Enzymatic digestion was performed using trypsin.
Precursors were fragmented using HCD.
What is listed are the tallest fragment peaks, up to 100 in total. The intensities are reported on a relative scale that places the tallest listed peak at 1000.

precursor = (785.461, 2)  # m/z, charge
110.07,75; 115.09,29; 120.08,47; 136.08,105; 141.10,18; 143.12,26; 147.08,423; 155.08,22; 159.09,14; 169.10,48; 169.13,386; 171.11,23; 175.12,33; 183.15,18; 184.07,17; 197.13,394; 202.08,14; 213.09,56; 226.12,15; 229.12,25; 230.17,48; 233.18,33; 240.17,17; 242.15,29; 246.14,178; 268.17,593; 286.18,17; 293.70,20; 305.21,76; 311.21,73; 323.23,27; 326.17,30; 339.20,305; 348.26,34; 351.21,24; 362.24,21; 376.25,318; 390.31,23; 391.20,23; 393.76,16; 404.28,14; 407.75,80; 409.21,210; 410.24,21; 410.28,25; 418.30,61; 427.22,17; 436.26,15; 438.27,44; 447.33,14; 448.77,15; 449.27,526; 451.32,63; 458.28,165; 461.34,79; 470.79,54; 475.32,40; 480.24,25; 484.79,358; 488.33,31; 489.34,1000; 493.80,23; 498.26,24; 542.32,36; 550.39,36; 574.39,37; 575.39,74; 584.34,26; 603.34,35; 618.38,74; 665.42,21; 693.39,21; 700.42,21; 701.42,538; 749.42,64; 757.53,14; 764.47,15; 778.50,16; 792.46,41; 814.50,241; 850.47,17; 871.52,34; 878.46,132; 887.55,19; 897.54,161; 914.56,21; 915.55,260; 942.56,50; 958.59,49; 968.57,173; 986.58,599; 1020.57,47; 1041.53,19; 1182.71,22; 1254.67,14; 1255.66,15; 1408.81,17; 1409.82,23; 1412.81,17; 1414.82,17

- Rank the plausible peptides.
  [+304.2071]-AIPDLTAPVAAVQ (prob. 99%)

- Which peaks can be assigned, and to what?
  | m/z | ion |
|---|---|
| 141.10 | AP-CO internal |
| 143.12 | VA-CO internal |
| 147.08 | y1 |
| 169.10 | AP internal |
| 169.13 | PV-CO internal |
| 171.11 | VA internal |
| 197.13 | PV internal |
| 213.09 | PD internal |
| 229.12 | y2-NH3 |
| 242.15 | VAA internal |
| 246.14 | y2 |
| 268.17 | APV internal |
| 286.18 | LTA internal |
| 305.21 | whole tag |
| 326.17 | IPD internal |
| 339.20 | APVA internal |
| 348.26 | a1 |
| 376.25 | b1 |
| 427.22 | PDLT internal |
| 438.27 | PVAAV internal |
| 461.34 | a2 |
| 489.34 | b2 |
| 498.26 | PDLTA internal |
| 584.34 | y6 |
| 701.42 | b4 |
| 814.50 | b5 |
| 887.55 | a6 |
| 897.54 | b6-H2O |
| 915.55 | b6 |
| 958.59 | a7 |
| 968.57 | b7-H2O |
| 986.58 | b7 |
| 1182.71 | b9 |

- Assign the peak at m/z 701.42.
  At m/z 701.42 the ion is b4, which denotes the first 4 residues (AIPD), charge 1+.

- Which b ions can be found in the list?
  b1, b2, b4, b5, b6, b7 and b9.

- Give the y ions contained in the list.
  y1, y2 and y6.